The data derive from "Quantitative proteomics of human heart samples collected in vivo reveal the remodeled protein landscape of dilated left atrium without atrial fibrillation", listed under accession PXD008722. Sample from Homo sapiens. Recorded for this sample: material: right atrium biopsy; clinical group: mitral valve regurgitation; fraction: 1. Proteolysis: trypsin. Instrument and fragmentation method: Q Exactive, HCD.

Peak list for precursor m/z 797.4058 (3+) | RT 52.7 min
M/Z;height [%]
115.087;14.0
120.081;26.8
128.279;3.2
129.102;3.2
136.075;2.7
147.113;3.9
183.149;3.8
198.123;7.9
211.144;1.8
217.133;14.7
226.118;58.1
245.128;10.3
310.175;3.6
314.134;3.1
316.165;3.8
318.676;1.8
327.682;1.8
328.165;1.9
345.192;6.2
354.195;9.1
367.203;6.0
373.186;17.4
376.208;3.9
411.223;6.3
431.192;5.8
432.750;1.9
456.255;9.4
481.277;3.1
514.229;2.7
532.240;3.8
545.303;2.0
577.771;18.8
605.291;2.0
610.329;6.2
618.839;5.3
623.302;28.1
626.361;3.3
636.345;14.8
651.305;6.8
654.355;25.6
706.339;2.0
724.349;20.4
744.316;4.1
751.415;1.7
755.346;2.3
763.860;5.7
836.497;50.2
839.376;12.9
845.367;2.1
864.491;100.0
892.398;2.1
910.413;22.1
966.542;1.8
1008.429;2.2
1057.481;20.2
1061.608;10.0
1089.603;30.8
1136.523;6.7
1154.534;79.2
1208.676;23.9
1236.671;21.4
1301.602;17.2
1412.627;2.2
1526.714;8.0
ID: VRAEPTPLPQFPFADTPDTYK - firm, 99%
Modifications: none; Mass error: +0.1 ppm; Matched intensity: 94%; Backbone bonds with an ion: 15 of 20; Source protein: Titin (TTN, Q8WZ42); Organism: Homo sapiens; Observed mass: 2389.196 Da; Residues the ladder does not order: V1-E4, P5-T6, P17-D18
Annotated peaks:
120.081: b2-NH3^2
129.102: y1-H2O
136.075: imm(Y)
147.113: y1
183.149: internal PL-CO
198.123: internal PQ-CO
211.144: internal PL
217.133: internal FP-CO
226.118: internal PQ
245.128: internal FP
310.175: y2
314.134: internal DTP
316.165: internal PFA
318.676: b6-H2O^2
327.682: b6^2
367.203: b7-H2O^2
373.186: internal PQF
376.208: b7^2
411.223: y3
431.192: internal PFAD
432.750: b8^2
456.255: b4
481.277: b9^2
532.240: internal PFADT
545.303: b10^2
577.771: y10^2
605.291: y5-H2O
610.329: b11-NH3^2
618.839: b11^2
623.302: y5
626.361: a6
636.345: b6-H2O
651.305: y11^2
654.355: b6
706.339: y6-H2O
724.349: y6
751.415: b7
755.346: y13-NH3^2
763.860: y13^2
836.497: a8
839.376: y7
864.491: b8
892.398: y8-H2O
910.413: y8
1057.481: y9
1061.608: a10
1089.603: b10
1136.523: y10-H2O
1154.534: y10
1208.676: a11
1236.671: b11
1301.602: y11
1412.627: y12-NH3
1526.714: y13